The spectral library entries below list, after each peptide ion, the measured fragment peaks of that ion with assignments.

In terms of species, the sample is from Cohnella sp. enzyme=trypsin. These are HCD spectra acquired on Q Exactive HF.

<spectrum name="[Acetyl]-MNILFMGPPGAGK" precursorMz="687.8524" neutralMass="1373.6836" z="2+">
<mz>288.102 303.520 861.428 401.187 583.319 714.361 526.299 974.512 120.081 136.076 129.103 175.119 270.091 178.053 514.273 975.535 173.130 1087.564 429.247 130.086 201.070 373.191 146.064 130.066 661.341 670.346 646.638 110.072 240.136 204.134 128.107 133.086</mz>
<abundance>999 694 662 576 541 450 361 356 331 218 205 186 175 174 147 142 139 129 124 121 119 110 109 108 107 102 97 97 89 88 82 81</abundance>
<label>"b2+" "" "y9+" "b3+" "y7+" "y8+" "y6+" "y10+" "imm(F)" "" "y1-H2O+" "" "b2-H2O+" "" "b4+" "" "" "" "y5+" "y1-NH3+" "" "a3+" "a1+" "" "b5+" "" "" "" "" "y2+" "" ""</label>
</spectrum>
ID confidence: 99%

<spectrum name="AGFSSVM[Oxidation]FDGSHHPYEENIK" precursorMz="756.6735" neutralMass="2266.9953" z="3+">
<mz>120.081 129.102 893.464 860.368 860.881 867.459 892.436 953.425 943.004 303.524 786.859 485.271 653.324 147.113 996.941 627.305 751.392 226.120 766.408 964.945 713.325 1067.570 909.910 1168.620 828.376 244.129 276.134 748.366 738.312 216.961 626.809 921.427 655.811 693.368 552.272 136.077 210.025 966.511 747.347 110.071 216.939 1029.493 569.269 235.108 602.312 710.050 672.038 685.382 739.327 877.911 363.167 713.989 572.306 177.103 745.719 967.499 849.948 1064.545 178.054 115.087 652.834 129.066 644.335 642.825 733.334 261.156 130.086 974.486 884.963 173.128 636.300 310.175 688.382 648.862 880.372 386.209 207.112 651.344 374.239 680.087 754.392 700.847 1720.612 793.398 748.886 632.326 112.122 389.215 575.799 318.145 1642.459 643.840 143.082 274.117 175.118 336.187 135.358 438.175 176.020 136.118</mz>
<abundance>999 452 399 355 333 316 313 274 215 207 205 193 193 190 172 165 164 158 155 145 144 140 139 138 134 132 130 130 122 121 118 109 99 98 91 88 88 87 84 84 83 83 83 83 83 82 82 81 81 79 79 76 76 75 72 70 70 68 67 65 65 64 64 63 61 61 61 61 57 56 56 55 55 54 54 53 52 51 51 51 50 50 50 50 49 49 49 48 48 47 47 43 43 41 41 40 40 39 39 39</abundance>
<label>"imm(F)" "y1-H2O+" "" "y14++" "" "" "y7+" "y16++" "" "" "y13++" "y4-H2O+" "" "y1+" "y17++" "y10++" "" "" "" "y17-CH4SO++" "y12++" "" "y15++" "" "y14-CH4SO++" "" "b3+" "" "" "" "" "y16-CH4SO++" "y11++" "" "" "imm(Y)" "" "" "" "imm(H)" "" "y8+" "" "" "" "" "" "" "" "y15-CH4SO++" "b4+" "y18+++" "" "" "" "" "" "" "" "" "" "b2+" "" "" "" "" "y1-NH3+" "" "" "" "" "" "" "" "" "" "" "" "y3+" "" "" "" "" "" "" "y5+" "" "" "" "" "" "" "" "" "" "" "" "" "" ""</label>
</spectrum>
ID confidence: 98%

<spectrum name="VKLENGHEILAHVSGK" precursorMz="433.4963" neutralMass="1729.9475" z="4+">
<mz>129.103 110.072 672.405 120.081 195.113 175.120 147.113 501.938 291.168 215.139 128.107 167.118 502.266 130.087 102.055 185.165 178.054 136.076 623.277 543.814 390.237 384.723 424.747 594.310 687.351 424.240 527.295 631.337 472.289 243.134 204.135 695.857 272.172 304.163 711.413 458.239 404.713 598.331 404.470 210.026 546.303 385.258 160.043 601.406 303.533 660.783 488.321 249.099 488.254 237.008 267.109 544.969 737.813 408.728 139.123 612.344 217.335 537.285 197.129 671.386 593.339 544.636 473.210 183.077 101.071 173.129 372.197 228.173 326.184 155.082 585.802 686.852 477.237 454.235 176.020 408.979 620.339 409.223 244.165 171.114 201.123 199.181 125.071 212.041 211.145 233.166 134.993 264.150 425.203 143.118 953.535 199.144 584.349 213.160 251.105 205.099 195.094 599.345 416.251 126.056</mz>
<abundance>999 351 274 273 224 200 187 160 154 136 130 127 121 119 117 116 116 115 109 104 103 103 97 91 89 87 85 85 84 83 80 78 75 75 74 72 68 68 65 65 65 63 62 61 60 59 58 56 56 56 56 55 52 51 51 51 50 50 49 48 48 48 47 46 46 44 44 43 43 42 42 41 40 40 40 40 40 40 39 38 38 37 37 36 36 36 36 36 35 35 35 35 35 35 34 34 34 34 33 33</abundance>
<label>"y1-H2O+" "imm(H)" "" "" "" "" "y1+" "y14+++" "y3+" "" "" "" "b9-NH3++" "y1-NH3+" "imm(E)" "" "" "" "" "" "y4+" "" "" "" "y13-NH3++" "" "y5+" "y12++" "" "" "y2+" "y13++" "" "" "y7+" "" "" "y6+" "" "" "" "" "" "" "" "" "" "" "" "" "" "y15+++ isotope" "" "y15++++" "" "" "" "y10-NH3++" "" "" "" "y15+++" "" "" "" "" "" "b2+" "" "" "" "y13-H2O++" "" "b8++" "" "y15++++ isotope" "" "" "" "" "" "" "" "" "b2-NH3+" "" "" "y5++" "" "" "y9+" "" "b5+" "" "" "" "" "" "" ""</label>
</spectrum>
ID confidence: 99%

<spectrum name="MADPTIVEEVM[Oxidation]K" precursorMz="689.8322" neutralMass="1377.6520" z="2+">
<mz>608.304 233.166 531.281 303.518 750.370 847.916 318.112 120.081 104.053 820.425 779.387 1061.544 129.103 203.085 175.091 375.204 778.411 863.453 147.113 136.076 261.161 1118.578 651.304 565.949 933.509 446.242 686.373 565.614 134.994 1176.577 707.372 722.848 199.109 756.420 964.500 444.284 672.355 274.104 499.283 110.072 175.120 228.134 948.511 479.259 130.087 143.082 133.086 115.087 719.371 299.170 666.326 997.556 522.265 853.447 869.511 919.488 158.093 186.087 171.114 256.093 1054.586 294.149 629.301 591.311 671.376 683.671 897.954 210.026 244.130 359.157 130.069 218.150 588.792 900.505 201.124 178.053 173.129 185.092 296.125 897.467 511.252 187.108 954.969 680.352 666.002 615.306 653.328 314.136 486.274 808.867 341.146 159.077 215.138 181.097 213.087 102.056 101.071 666.650 469.199 623.316</mz>
<abundance>999 998 819 762 759 731 728 724 645 637 619 576 570 491 489 467 396 393 391 345 319 317 314 302 300 298 285 278 277 276 274 268 267 256 249 245 244 243 241 231 229 225 224 224 220 213 212 209 208 203 201 190 189 189 186 181 180 176 176 173 171 167 159 154 149 148 147 137 136 136 135 132 132 127 127 126 124 123 122 122 121 120 120 117 116 112 112 109 109 108 106 105 105 103 101 101 100 98 98 97</abundance>
<label>"" "" "y9++" "" "y6+" "" "b3+" "" "imm(M)" "" "" "y9+" "y1-H2O+" "b2+" "a2+" "y3-H2O+" "" "y7+" "y1+" "" "" "" "y5+" "" "" "" "y6-CH4SO+" "" "" "y10+" "" "" "" "" "y8+" "" "" "" "y9-CH4SO++" "" "" "" "" "" "y1-NH3+" "" "" "" "" "" "" "y9-CH4SO+" "y4+" "" "" "" "" "" "" "" "" "y2+" "b6+" "" "" "" "" "" "" "" "" "" "y10++" "y8-CH4SO+" "" "" "" "" "internal-DPT-H2O" "" "" "" "" "" "" "y11-H2O++" "" "internal-DPT" "" "" "" "" "" "" "" "imm(E)" "" "" "" ""</label>
</spectrum>
ID confidence: 99%

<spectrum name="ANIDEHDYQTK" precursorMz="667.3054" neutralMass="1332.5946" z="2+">
<mz>303.522 186.088 1035.431 216.408 248.160 216.382 637.272 791.371 658.807 147.113 920.423 475.952 362.076 928.619 169.060 129.102 490.276 133.973 393.266 115.366 350.396 396.016</mz>
<abundance>999 899 490 483 405 377 304 299 278 256 209 187 185 180 170 166 163 161 159 153 153 148</abundance>
<label>"" "b2+" "y8+" "" "y2+" "" "" "y6+" "" "y1+" "y7+" "" "" "" "b2-NH3+" "y1-H2O+" "" "" "" "" "" ""</label>
</spectrum>
ID confidence: 99%